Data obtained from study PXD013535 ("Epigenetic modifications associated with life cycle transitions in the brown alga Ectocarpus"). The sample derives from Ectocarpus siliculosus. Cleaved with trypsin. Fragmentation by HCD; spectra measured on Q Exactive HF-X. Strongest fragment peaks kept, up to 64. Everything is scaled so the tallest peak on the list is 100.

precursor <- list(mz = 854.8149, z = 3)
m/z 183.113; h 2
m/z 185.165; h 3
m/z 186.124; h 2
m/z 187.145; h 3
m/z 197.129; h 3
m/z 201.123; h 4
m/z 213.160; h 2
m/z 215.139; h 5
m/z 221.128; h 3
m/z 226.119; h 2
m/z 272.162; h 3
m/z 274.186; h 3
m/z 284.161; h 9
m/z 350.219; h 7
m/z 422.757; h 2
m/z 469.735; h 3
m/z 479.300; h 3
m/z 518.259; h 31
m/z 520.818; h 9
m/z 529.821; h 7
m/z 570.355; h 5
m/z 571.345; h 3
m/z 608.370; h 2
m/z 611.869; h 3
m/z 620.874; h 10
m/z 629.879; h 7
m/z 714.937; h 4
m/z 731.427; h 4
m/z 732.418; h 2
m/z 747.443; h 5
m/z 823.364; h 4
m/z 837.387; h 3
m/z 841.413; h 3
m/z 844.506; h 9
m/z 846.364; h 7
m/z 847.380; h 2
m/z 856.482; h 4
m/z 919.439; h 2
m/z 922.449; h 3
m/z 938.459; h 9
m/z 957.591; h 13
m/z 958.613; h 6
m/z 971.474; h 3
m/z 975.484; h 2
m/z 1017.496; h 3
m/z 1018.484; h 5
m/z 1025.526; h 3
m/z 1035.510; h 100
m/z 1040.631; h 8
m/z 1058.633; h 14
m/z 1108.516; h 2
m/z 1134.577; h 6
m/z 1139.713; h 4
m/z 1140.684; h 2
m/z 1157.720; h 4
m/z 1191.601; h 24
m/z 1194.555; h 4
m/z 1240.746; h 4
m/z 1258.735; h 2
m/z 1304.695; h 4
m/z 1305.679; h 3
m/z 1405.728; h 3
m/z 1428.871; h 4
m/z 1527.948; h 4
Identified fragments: 1035.510 y9; 518.259 y9(2+); 1191.601 y11; 1058.633 b10; 957.591 b9; 620.874 b12-H2O(2+); 520.818 b10-H2O(2+); 844.506 b8; 938.459 y8; 1040.631 b10-H2O; 629.879 b12(2+); 350.219 b3; 529.821 b10(2+); 1134.577 y10; 215.139 LT internal; 1018.484 y9-NH3; 570.355 b11-H2O(2+); 1240.746 b12-H2O; 731.427 b7; 201.123 TV internal; 714.937 b14(2+); 1304.695 y12; 1428.871 b14; 1527.948 b15; 1139.713 b11-H2O; 1157.720 b11; 1017.496 y9-H2O; 187.145 LT-CO internal; 272.162 TLG internal; 469.735 y8(2+); 841.413 y7; 197.129 PV internal; 479.300 b9(2+); 1405.728 y13; 185.165 a2; 213.160 b2; 1258.735 b12; 183.113 TV-H2O internal; 1140.684 b11-NH3; 422.757 b8(2+)
Leading candidate: IVHPVANLLTVTLGVPPSEIYSSR
Conf.: 99%
Alternatives: none
Chemical formula: C117H192N30O34
Calculated mass: 2561.4217 Da
Share of listed intensity explained: 81%
Protein: Uncharacterized protein (Esi_0045_0043, D7G1G9)
Taxon: Ectocarpus siliculosus